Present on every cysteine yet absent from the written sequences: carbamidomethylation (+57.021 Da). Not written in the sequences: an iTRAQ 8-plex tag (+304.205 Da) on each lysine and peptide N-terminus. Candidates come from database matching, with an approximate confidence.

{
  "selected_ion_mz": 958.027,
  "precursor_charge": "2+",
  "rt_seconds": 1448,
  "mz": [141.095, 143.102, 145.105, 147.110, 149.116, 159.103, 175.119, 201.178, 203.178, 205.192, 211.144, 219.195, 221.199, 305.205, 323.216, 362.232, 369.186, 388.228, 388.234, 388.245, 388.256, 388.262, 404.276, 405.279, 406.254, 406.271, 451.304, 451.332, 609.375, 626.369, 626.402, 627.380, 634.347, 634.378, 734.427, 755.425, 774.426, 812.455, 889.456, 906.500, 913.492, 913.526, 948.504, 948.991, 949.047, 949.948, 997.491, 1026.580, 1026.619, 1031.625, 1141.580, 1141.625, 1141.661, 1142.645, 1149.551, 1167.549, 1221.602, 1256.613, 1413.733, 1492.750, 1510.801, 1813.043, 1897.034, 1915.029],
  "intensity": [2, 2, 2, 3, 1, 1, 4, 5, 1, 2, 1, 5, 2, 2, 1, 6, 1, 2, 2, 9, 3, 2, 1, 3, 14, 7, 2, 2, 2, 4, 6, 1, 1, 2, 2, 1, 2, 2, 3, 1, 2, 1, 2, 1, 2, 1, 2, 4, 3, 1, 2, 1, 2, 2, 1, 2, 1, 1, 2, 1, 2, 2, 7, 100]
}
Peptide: TPGVDDLTGEPLIQR
Match confidence: tentative, 50%
Competing matches: TPGVDDITGEPLIQR - tentative, 50%
Labelled peaks (top candidate): 175.119: y1, 626.402: y5, 812.455: y7, 913.526: y8, 1026.580: y9, 1141.625: y10, 406.254: b1, 774.426: b5, 889.456: b6, 609.375: y5-NH3, 1492.750: y14-NH3, 1915.029: precursor

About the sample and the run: The material is from Arachis hypogaea. The digestion used trypsin. Mass spectrometer used: TripleTOF 5600.